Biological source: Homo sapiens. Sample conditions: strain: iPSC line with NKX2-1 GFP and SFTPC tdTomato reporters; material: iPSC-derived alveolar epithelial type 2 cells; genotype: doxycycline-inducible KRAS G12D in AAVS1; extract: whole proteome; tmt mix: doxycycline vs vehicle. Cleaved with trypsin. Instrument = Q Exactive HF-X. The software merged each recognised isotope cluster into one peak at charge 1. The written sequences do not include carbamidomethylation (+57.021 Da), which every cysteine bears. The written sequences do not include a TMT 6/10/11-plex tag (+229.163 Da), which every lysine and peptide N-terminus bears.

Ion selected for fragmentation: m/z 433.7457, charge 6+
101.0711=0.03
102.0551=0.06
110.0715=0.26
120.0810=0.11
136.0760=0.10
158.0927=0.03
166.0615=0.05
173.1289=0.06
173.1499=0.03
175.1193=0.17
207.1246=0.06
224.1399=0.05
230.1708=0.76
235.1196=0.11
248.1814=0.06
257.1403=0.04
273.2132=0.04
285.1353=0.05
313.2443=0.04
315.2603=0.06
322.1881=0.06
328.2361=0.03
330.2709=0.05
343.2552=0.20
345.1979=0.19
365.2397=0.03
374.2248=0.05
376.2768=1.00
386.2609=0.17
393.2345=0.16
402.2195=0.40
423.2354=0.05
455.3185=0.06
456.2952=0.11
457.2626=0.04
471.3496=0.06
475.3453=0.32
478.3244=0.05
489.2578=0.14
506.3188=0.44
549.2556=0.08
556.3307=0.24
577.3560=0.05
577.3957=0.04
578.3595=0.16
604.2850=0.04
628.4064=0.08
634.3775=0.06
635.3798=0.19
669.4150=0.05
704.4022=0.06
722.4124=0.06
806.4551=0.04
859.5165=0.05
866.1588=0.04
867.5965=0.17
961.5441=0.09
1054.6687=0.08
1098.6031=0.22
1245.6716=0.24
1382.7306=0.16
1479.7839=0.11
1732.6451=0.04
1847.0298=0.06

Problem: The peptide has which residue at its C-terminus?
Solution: R (arginine).

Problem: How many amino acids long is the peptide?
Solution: It has 15 residues.

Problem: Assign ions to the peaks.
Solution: 175.1193 y1 +R, 489.2578 y3 +WQ, 604.2850 y4 +D, 961.5441 y5 +K, 1098.6031 y6 +H, 1245.6716 y7 +F, 1382.7306 y8 +H, 1479.7839 y9 +P, 345.1979 b1 +N[Deamidated], 402.2195 b2 +G, 549.2556 b3 +M[Oxidation], 158.0927 y1-17, 1054.6687 b6-64, 374.2248 a2, 101.0711 Imm-Q, 110.0715 Imm-H, 120.0810 Imm-F, 230.1708 intact tag

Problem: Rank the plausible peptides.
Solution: N[Deamidated]GM[Oxidation]VLKPHFHKDWQR
P(correct): 0.99